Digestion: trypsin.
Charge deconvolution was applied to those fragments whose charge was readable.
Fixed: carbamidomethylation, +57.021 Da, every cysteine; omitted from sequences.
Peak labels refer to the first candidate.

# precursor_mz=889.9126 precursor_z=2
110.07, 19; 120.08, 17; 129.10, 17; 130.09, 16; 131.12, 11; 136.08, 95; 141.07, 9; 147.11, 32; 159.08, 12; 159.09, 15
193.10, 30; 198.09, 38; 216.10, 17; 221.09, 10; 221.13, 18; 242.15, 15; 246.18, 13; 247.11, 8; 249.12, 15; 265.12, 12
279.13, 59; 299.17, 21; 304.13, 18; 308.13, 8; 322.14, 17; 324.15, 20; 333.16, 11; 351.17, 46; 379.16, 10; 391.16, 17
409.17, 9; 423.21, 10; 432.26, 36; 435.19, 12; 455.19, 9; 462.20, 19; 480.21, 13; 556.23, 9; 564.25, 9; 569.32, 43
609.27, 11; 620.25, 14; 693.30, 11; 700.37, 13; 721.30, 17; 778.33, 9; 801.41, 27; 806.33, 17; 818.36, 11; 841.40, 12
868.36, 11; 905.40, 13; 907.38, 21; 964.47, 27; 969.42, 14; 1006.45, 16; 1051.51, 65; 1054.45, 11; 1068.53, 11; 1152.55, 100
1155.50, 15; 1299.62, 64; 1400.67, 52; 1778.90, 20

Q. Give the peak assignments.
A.
ion	m/z
y1+ +K	147.11
y2+ +V	246.18
y3+ +W	432.26
y4+ +H	569.32
y5+ +M	700.37
y6+ +T	801.41
y7+ +Y	964.47
y8+ +S	1051.51
y9+ +T	1152.55
y10+ +F	1299.62
y11+ +T	1400.67
b2+ +AS	159.08
b3+ +G	216.10
b4+ +Y	379.16
b5+ +T	480.21
y1-H2O+	129.10
y1-NH3+	130.09
b2-H2O+	141.07
b3-H2O+	198.09
b5-H2O+	462.20
b6-H2O+	609.27
a4+	351.17
internal GY-CO	193.10
internal GY	221.09
internal TF-CO	221.13
internal YT-H2O	247.11
internal TF	249.12
internal YT	265.12
internal GYT-H2O	304.13
internal SGY	308.13
internal GYT	322.14
internal HW	324.15
internal SGYT	409.17
internal HWV	423.21
internal MHW	455.19
internal TMHW	556.23
imm H	110.07
imm F	120.08
imm Y	136.08
imm W	159.09

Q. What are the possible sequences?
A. ASGYTFTSYTMHWVK
Estimated probability: 0.99
Lower-ranked matches: -

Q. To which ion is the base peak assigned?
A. The ion observed at m/z 1152.55 is y9+. It represents the last 9 residues (TSYTMHWVK), charge 1+.

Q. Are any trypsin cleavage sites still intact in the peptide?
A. Missed cleavages: none.